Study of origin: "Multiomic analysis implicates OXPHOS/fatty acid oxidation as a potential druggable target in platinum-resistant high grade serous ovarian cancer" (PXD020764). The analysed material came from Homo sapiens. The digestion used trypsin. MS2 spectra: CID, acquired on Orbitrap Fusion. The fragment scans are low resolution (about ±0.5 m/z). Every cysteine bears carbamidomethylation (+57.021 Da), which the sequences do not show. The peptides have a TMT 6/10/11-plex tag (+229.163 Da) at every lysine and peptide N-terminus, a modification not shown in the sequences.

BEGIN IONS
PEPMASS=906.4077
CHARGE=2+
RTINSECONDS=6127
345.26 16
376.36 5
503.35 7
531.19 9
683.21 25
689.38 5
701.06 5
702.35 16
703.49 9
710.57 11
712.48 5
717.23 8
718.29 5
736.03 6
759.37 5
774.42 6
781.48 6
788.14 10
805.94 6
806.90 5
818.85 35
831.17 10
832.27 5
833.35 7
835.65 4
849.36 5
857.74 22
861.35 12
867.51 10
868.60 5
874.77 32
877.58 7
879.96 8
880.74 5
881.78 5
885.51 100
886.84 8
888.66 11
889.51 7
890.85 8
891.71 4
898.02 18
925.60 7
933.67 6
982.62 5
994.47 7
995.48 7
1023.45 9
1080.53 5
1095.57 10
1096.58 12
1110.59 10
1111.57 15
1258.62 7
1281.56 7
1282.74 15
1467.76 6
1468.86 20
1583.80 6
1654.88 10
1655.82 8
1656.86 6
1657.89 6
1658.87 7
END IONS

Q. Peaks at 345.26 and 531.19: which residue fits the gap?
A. The observed gap, 185.93, agrees with the residue mass of tryptophan (W), 186.08.

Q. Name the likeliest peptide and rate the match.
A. DWWTYEFCYGR
Chance of being right: 99%

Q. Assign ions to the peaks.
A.
345.26 → b1
503.35 → a2
531.19 → b2
689.38 → a3
702.35 → y5
703.49 → y5 isotope
717.23 → b3
818.85 → b4
831.17 → y6
832.27 → y6 isotope
994.47 → y7
1095.57 → y8
1110.59 → b6
1281.56 → y9
1467.76 → y10

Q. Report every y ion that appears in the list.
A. y5, y6, y7, y8, y9 and y10.